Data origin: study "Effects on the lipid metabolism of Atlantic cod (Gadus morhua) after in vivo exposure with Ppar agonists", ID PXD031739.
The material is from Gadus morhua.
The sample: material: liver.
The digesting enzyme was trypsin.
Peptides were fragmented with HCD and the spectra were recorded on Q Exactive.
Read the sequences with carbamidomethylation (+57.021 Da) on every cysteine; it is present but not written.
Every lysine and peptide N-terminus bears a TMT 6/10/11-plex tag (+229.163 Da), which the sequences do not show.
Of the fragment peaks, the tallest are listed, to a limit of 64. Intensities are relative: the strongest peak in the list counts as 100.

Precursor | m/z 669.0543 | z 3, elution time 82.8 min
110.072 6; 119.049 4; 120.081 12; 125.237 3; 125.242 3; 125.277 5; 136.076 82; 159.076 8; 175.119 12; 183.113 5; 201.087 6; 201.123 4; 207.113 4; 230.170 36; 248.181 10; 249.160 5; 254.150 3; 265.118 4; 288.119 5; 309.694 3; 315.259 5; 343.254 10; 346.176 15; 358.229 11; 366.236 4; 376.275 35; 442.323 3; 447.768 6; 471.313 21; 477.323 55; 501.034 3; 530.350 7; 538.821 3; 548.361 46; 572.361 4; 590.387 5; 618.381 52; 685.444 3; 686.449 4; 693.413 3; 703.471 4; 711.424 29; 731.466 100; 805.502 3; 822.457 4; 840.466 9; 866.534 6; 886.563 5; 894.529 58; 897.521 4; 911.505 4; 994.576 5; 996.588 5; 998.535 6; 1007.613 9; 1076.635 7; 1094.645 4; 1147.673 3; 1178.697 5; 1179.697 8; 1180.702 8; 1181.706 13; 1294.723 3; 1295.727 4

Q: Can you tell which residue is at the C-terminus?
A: Lysine (K)

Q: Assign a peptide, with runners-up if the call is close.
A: QLFLYLSAEYATK 99%

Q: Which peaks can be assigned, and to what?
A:
731.47  b4
136.08  Y immonium
894.53  b5
477.32  y2
618.38  b3
548.36  y3
230.17  cleaved tag
376.28  y1
711.42  y4
471.31  b2
120.08  F immonium
358.23  b1
840.47  y5
1007.61  b6
159.08  int SA
1076.64  b7-H2O
530.35  y3-H2O
201.09  int AE
866.53  a5
998.54  y7
183.11  int LS-H2O
590.39  a3
288.12  int SAE
703.47  a4
822.46  y5-H2O
201.12  int LS
1094.65  b7
1295.73  b9 iso1
911.51  y6
1294.72  b9
693.41  y4-H2O
1147.67  b8-H2O

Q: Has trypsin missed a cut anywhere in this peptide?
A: No site was missed.

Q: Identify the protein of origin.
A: Signal peptidase complex subunit 3 (A0A8C5CYX0), residues 142 to 154.